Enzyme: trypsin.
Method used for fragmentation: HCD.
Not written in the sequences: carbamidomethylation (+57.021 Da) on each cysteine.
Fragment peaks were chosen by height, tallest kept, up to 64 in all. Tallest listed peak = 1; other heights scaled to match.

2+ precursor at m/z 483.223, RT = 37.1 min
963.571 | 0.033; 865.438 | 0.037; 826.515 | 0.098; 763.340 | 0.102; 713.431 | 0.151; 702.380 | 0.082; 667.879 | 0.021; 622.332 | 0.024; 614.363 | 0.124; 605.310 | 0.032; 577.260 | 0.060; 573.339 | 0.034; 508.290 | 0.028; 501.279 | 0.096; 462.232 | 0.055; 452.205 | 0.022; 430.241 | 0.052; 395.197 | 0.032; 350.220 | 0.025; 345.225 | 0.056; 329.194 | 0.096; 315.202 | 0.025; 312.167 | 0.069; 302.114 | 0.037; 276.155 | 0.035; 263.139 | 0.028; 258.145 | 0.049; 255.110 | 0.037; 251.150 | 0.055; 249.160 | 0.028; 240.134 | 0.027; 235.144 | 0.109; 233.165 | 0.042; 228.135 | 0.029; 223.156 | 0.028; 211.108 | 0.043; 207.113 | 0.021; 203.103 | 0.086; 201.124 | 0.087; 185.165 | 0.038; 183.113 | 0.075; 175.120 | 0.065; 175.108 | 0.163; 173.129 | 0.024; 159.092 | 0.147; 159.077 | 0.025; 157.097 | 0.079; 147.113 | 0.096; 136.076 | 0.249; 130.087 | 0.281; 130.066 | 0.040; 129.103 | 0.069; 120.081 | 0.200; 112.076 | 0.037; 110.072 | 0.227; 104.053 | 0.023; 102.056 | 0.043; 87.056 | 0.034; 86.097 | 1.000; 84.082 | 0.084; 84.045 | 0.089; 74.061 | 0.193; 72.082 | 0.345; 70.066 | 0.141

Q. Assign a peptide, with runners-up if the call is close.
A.
* TTWDWEK, 99%

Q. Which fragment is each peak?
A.
147.113: y1
276.155: y2
462.232: y3
577.260: y4
763.340: y5
203.103: b2
129.103: y1-H2O
130.087: y1-NH3
258.145: y2-H2O
74.061: a1
175.108: a2
84.045: Imm-E-H2O
84.082: Imm-K-NH3
102.056: Imm-E
159.092: Imm-W
Probably mixed in: LNGTVHLVIATPGR, 3+, precursor 483.29. Ions: y1 175.120, b2 228.135, y3 329.194, y4 430.241, y5 501.279, y6 614.363, b6 622.332, y7 713.431, y8 826.515, y9 963.571